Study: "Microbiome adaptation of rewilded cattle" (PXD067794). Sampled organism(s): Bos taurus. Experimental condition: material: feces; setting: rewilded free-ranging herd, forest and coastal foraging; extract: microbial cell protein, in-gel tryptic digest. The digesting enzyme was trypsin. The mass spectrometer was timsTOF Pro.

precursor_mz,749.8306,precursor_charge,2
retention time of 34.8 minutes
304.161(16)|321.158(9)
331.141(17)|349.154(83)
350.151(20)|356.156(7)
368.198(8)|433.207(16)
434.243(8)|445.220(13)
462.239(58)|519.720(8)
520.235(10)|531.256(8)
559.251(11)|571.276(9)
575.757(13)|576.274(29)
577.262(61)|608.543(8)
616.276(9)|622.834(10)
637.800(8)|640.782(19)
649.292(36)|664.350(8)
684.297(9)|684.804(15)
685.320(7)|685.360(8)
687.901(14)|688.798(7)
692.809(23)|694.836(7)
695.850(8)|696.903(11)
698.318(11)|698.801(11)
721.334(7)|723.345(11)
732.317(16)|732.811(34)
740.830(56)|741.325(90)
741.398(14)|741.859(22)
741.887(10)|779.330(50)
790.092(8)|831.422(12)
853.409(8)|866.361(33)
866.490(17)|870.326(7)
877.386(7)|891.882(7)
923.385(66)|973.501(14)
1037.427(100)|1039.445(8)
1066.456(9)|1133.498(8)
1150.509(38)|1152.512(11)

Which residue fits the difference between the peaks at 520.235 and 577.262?
The residue matching the gap of 57.027 is glycine (G), residue mass 57.021.

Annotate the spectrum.
y2 = 304.161 | a3 = 321.158 | b3-18 = 331.141 | b3 = 349.154 | y3 = 433.207 | y4 = 520.235 | b5-17 = 559.251 | y10(2+) = 575.757 | b5 = 576.274 | y5 = 577.262 | b6-17 = 616.276 | y11-17(2+) = 640.782 | y11(2+) = 649.292 | y12-17(2+) = 684.297 | y12-17(2+)+i = 684.804 | y12(2+) = 692.809 | parent-18(2+) = 740.830 | parent-18(2+)+i = 741.325 | y6 = 779.330 | y7 = 866.361 | y8 = 923.385 | y9 = 1037.427 | b10 = 1066.456 | y10 = 1150.509

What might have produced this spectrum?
{"NSFLNGSW[Oxidation]GSEER": "90%"}

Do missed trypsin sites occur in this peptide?
Count: 0.

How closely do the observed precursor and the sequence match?
The expected m/z is 749.8315, making the error -1.2 ppm.